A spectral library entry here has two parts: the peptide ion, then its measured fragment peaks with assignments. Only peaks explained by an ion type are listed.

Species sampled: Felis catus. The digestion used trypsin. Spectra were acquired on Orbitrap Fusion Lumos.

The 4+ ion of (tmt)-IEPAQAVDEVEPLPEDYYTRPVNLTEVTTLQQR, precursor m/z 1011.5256
* (1317.178 1.00) = y22²⁺
* (1212.108 0.50) = y20²⁺
* (839.479 0.50) = b6
* (1041.549 0.44) = y17²⁺
* (768.444 0.35) = b5
* (640.385 0.29) = b4
* (472.296 0.25) = b2
* (1182.616 0.23) = b9
* (938.547 0.20) = b7
* (1099.063 0.17) = y18²⁺
* (245.076 0.16) = internal-DE
* (1053.574 0.14) = b8
* (1372.694 0.14) = y23-H2O²⁺
* (1381.697 0.10) = y23²⁺
* (1410.730 0.10) = b11
* (342.129 0.09) = internal-PED
* (1498.822 0.08) = y13
* (175.118 0.08) = y1
* (1163.584 0.08) = y19²⁺
* (960.021 0.08) = y16²⁺
* (845.479 0.08) = y7
* (1268.650 0.07) = y21²⁺
* (344.144 0.07) = internal-VDE
* (286.139 0.07) = internal-AVD
* (343.254 0.07) = b1
* (1203.596 0.06) = y20-NH3²⁺
* (230.170 0.06) = intact tag
* (101.071 0.06) = imm(Q)
* (1075.570 0.06) = y9
* (1308.175 0.05) = y22-H2O²⁺
* (297.155 0.05) = internal-PAQ
* (746.413 0.05) = y6
* (974.524 0.05) = y8
* (1281.681 0.04) = b10
* (227.102 0.04) = internal-EP
* (1431.229 0.04) = y24²⁺
* (808.408 0.04) = y20³⁺
* (1033.038 0.04) = y17-NH3²⁺
* (740.448 0.04) = a5
* (612.389 0.04) = a4
* (1553.268 0.04) = y26²⁺
* (878.489 0.04) = y15²⁺
* (215.102 0.03) = internal-VD
* (527.291 0.03) = y4-NH3
* (1495.748 0.03) = y25²⁺
* (298.139 0.03) = internal-EPA
* (199.107 0.03) = internal-EP-CO
Assignment confidence: confident, 99%